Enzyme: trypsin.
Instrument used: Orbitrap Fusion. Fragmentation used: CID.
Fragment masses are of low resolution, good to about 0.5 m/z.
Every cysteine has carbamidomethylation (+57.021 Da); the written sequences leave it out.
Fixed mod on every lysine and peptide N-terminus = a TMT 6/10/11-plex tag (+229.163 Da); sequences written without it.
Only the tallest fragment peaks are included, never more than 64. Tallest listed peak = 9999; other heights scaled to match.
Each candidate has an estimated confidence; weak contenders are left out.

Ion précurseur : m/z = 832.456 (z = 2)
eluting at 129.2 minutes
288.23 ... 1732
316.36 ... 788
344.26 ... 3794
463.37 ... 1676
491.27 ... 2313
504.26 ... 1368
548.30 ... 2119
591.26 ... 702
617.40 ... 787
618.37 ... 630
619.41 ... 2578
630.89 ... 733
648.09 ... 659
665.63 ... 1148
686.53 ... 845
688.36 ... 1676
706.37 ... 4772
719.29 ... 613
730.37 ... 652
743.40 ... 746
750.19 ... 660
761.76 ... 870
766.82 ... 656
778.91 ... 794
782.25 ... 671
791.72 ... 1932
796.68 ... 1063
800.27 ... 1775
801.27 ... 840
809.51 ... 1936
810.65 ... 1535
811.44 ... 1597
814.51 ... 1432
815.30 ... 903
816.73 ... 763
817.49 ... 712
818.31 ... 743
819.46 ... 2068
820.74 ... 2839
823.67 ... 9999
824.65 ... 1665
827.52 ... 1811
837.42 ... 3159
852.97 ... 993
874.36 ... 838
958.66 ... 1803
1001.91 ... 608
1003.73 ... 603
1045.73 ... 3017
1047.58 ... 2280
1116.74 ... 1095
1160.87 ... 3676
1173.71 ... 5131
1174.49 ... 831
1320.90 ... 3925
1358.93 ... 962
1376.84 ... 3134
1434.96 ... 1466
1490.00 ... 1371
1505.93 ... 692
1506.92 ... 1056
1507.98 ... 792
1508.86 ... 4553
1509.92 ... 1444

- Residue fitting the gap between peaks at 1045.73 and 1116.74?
  The residue matching the gap of 71.01 is alanine (A), residue mass 71.04.

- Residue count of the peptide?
  The peptide is 13 residues long.

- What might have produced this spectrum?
  1. NFGASMPLISELR	99%

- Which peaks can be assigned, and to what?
  288.23 is y2; 316.36 is a1; 344.26 is b1; 463.37 is a2; 491.27 is b2; 504.26 is y4; 548.30 is b3; 591.26 is a4; 617.40 is y5; 619.41 is b4; 688.36 is b5-H2O; 706.37 is b5; 730.37 is y6; 809.51 is y7-H2O or a6; 819.46 is b6-H2O; 823.67 is precursor-H2O++; 827.52 is y7; 837.42 is b6; 958.66 is y8; 1045.73 is y9; 1047.58 is b8; 1116.74 is y10; 1160.87 is b9; 1173.71 is y11; 1320.90 is y12; 1376.84 is b11

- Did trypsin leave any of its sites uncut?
  Missed sites: 0.